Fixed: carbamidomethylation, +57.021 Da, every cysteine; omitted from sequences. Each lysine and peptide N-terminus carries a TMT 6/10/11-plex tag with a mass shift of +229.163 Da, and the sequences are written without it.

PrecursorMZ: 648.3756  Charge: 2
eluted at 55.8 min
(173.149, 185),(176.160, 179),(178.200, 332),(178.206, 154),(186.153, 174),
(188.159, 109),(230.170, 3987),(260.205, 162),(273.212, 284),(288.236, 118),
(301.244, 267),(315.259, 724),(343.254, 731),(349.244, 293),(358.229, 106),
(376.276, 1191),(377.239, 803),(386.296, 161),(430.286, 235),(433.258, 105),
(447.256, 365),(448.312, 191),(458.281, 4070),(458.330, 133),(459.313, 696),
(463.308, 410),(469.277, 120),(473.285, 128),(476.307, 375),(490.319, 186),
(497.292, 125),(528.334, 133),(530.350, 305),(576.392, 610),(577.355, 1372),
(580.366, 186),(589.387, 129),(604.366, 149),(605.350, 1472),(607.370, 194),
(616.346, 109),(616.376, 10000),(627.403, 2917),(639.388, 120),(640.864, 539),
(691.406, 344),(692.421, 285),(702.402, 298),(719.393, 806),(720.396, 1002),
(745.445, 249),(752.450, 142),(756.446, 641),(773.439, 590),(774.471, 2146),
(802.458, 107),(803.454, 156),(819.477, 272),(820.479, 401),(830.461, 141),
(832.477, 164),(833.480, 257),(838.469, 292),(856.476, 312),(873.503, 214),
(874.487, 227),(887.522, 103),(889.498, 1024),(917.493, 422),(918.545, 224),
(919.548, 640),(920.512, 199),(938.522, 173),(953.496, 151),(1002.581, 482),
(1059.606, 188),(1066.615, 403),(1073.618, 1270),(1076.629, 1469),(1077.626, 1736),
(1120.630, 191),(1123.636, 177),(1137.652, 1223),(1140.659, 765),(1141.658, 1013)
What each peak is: y1+ +K 376.276; y4+ +PAM[+15.9949] 691.406; y5+ +F 838.469; y6+ +D 953.496; b1+ +L 343.254; b2+ +D 458.281; b3+ +F 605.350; b4+ +P 702.402; b5+ +A 773.439; y2-CH4SO+ 459.313; y3-CH4SO+ 530.350; y4-CH4SO+ 627.403; y5-CH4SO+ 774.471; y6-CH4SO+ 889.498; b6-CH4SO+ 856.476; a1+ 315.259; a2+ 430.286; a3+ 577.355; a5+ 745.445; prec-CH4SO++ 616.376; cleaved tag 230.170
Best candidate: LDFPAM[+15.9949]K
Conf.: very strong, 99%
Could also be: -
Backbone bonds with an ion: 6 of 6 | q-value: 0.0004 | Protein match: Lactoylglutathione lyase (Glo1, Q9CPU0) | Organism: Mus musculus | Order taken from the database: none
Probably co-isolated: FVQDLSK, 2+, precursor 647.89. Ions: y2+ 463.308; b2+ 476.307; y3+ 576.392; b3+ 604.366; b4+ 719.393; y5+ 819.477; b5+ 832.477; y6+ 918.545

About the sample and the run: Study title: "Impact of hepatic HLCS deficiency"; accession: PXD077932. Source organism: Mus musculus. The sample: run type: fraction series; material: liver; genotype: Hlcs floxed; time: 24 h fasted; tmt mix: eGFP-injected control and iCre-injected Hlcs liver knockout; fraction: 9. The digest was prepared with trypsin. For these measurements the instrument was Orbitrap Fusion Lumos and fragmentation was done by HCD.